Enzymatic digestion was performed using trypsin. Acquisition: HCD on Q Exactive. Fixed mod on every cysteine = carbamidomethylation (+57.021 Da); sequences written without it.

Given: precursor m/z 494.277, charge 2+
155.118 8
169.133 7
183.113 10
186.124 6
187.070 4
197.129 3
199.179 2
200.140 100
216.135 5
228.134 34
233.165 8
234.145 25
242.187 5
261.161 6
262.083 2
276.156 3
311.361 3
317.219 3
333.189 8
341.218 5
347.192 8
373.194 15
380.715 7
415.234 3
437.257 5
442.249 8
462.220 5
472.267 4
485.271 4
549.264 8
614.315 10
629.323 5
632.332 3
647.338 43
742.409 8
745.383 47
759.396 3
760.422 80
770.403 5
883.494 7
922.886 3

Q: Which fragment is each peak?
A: int GK at 186.124 | int DA at 187.070 | a2 at 200.140 | b2 at 228.134 | y2 at 276.156 | b3 at 341.218 | y3 at 347.192 | y7^2+ at 380.715 | y8^2+ at 437.257 | y4 at 462.220 | parent-H2O^2+ at 485.271 | y6-H2O at 629.323 | y6 at 647.338 | y7-H2O at 742.409 | y7 at 760.422

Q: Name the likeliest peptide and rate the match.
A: {"NIIGKDAEK": "confident, 99%"}

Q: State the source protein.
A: Serine hydroxymethyltransferase (glyA, O66776), residues 321 to 329.

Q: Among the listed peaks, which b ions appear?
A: b2 and b3.